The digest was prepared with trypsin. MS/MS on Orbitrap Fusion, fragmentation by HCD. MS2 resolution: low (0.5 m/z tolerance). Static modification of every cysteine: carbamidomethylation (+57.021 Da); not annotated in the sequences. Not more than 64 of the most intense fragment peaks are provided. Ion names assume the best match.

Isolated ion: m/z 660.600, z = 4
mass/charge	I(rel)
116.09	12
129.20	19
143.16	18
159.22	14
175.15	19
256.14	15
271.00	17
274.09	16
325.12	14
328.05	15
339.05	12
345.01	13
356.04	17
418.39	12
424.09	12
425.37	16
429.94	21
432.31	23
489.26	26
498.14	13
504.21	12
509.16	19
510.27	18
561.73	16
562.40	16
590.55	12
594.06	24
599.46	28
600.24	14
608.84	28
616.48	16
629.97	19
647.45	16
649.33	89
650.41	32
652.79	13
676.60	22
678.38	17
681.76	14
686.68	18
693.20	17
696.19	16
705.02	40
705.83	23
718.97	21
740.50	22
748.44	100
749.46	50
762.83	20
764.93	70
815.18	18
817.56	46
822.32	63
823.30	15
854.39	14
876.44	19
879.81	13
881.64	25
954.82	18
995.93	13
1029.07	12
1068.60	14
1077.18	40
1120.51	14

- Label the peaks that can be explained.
  175.15 = y1 +R; 432.31 = y4 +SGL; 489.26 = y5 +G; 649.33 = y6 +C; 748.44 = y7 +V; 876.44 = y8 +Q; 1029.07 = y19^2; 647.45 = b14^2; 740.50 = b15^2 +W; 678.38 = b8-H2O; 159.22 = immonium W; 650.41 = y6 iso1; 749.46 = y7 iso1

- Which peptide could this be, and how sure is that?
  QAAIAAGIPEKATAWGLNQVCGSGLR [0.99]

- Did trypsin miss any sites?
  1 skipped, after K11.

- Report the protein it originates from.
  Beta-ketothiolase (KEC54_19050, A0AAX3WAP5), residues 71 to 96 (shared; other genes: 1).